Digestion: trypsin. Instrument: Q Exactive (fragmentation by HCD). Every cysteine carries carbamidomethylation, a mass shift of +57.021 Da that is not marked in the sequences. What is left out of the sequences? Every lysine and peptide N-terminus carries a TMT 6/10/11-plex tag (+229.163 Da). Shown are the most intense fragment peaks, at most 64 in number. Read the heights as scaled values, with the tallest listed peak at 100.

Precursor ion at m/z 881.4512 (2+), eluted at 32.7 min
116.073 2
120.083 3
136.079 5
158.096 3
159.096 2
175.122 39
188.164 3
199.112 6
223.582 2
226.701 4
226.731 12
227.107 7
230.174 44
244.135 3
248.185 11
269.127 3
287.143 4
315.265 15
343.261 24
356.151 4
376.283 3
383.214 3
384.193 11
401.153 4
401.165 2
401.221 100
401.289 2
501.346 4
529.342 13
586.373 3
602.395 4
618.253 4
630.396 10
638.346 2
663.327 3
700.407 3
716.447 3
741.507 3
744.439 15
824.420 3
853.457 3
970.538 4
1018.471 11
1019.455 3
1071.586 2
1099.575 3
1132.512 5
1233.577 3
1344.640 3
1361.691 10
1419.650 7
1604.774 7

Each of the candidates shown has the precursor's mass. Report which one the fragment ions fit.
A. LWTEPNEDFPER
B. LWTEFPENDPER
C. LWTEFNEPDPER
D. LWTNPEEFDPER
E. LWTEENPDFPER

Selected: D, LWTNPEEFDPER. Matched ions (b and y): 12 for A, 9 for B, 9 for C, 14 for D and 11 for E.

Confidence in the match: 0.99
What each peak is:
120.083	immonium F
158.096	y1-17
159.096	immonium W
175.122	y1
199.112	PE-28 internal
227.107	PE internal
230.174	whole tag
287.143	y2-17
315.265	a1
343.261	b1
356.151	PEE internal
383.214	y3-18
384.193	y3-17
401.221	y3
501.346	a2
529.342	b2
602.395	a3
618.253	PEEFD internal
630.396	b3
663.327	y5
716.447	a4
744.439	b4
970.538	b6
1018.471	y8
1071.586	a7
1099.575	b7
1132.512	y9
1233.577	y10
1344.640	b9-17
1361.691	b9
1419.650	y11